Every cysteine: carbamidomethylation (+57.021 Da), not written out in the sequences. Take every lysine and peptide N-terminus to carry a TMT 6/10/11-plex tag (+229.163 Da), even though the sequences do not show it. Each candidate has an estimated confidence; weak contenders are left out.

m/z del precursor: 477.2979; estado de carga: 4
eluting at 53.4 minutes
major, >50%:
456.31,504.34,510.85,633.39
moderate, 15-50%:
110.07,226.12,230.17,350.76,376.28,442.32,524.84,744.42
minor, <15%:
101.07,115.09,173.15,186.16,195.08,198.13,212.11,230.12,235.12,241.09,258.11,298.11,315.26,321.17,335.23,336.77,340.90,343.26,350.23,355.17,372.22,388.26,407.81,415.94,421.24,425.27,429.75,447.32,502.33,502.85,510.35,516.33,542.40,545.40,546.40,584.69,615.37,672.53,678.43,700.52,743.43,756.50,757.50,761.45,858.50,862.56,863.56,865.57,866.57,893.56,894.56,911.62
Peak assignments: y1 +K 376.28; y2 +A 447.32; y3 +G 504.34; y4 +E 633.39; y5 +Q 761.45; y6 +P 858.50; y6 2+ 429.75; b1 +L 343.26; b2 +K 700.52; b2 2+ 350.76; b4 +PN 911.62; b4 2+ 456.31; b5 2+ +H 524.84; b5 3+ 350.23; b7 3+ +PQ 425.27; y4-H2O 615.37; y5-H2O 743.43; y5-NH3 744.42; y5-H2O 2+ 372.22; y6-NH3 2+ 421.24; b5-NH3 2+ 516.33; a1 315.26; a2 672.53; int(PQ-CO) 198.13; int(PN) 212.11; int(PQ) 226.12; int(QE-CO) 230.12; int(HP) 235.12; int(QE) 258.11; int(PQE) 355.17; Q immonium 101.07; H immonium 110.07; intact tag 230.17
Sequences that fit: {"LKPNHPQEGAK": 0.99}
Chemical formula: C77[13C]12H147N20[15N]3O22; Monoisotopic mass: 1905.1405 Da; Explained intensity: 69%; Bonds covered: 9 of 10; Protein: Metal dependent phosphohydrolase (Dhaf_3139, B8G0A1); Observed mass: 1905.162 Da; Stretches of unproven order: P3-N4

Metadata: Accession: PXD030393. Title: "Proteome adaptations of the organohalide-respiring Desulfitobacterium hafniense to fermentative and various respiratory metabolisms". Organism: Desulfitobacterium hafniense DCB-2. Conditions of this sample: strain: DCB-2; material: cells; extract: OFF-Gel peptide fraction; fraction: 11. Protein digestion was performed with trypsin. Instrument: Orbitrap Fusion Lumos; fragmentation: HCD.